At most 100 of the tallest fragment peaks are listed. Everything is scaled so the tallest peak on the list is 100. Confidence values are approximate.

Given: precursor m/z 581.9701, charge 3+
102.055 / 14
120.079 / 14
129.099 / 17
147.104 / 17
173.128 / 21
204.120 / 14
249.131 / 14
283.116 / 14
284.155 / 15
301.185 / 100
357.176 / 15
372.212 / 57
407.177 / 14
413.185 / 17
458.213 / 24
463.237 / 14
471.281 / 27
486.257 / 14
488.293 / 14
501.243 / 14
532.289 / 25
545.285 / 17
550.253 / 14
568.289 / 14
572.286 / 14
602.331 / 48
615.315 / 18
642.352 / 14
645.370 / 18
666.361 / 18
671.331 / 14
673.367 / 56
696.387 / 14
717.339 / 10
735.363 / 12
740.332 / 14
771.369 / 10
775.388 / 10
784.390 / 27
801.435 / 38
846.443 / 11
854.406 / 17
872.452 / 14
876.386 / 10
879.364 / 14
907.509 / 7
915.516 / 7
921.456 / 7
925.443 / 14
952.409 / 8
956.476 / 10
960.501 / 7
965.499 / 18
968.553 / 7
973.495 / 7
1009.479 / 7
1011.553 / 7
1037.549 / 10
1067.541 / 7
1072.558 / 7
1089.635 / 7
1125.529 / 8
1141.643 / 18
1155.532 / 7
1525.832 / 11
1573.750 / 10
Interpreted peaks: 301.185: y3 +PGK | 602.331: y6 +MVA | 673.367: y7 +A | 801.435: y8 +Q | 973.495: y10 +TA | 642.352: b6 | 872.452: b8 +ET | 784.390: y8-NH3 | 956.476: y10-NH3 | 1125.529: b11-NH3 | 173.128: a2 | 102.055: immonium E
Call: SIEQLAETAQAMVAPGK, good, 90%
Modifications: none
Formula: C74H126N20O26S
Calculated mass: 1742.8873 Da
Mass error: +0.7 ppm
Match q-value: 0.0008

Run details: The sample was digested using trypsin. Measured on TripleTOF 5600.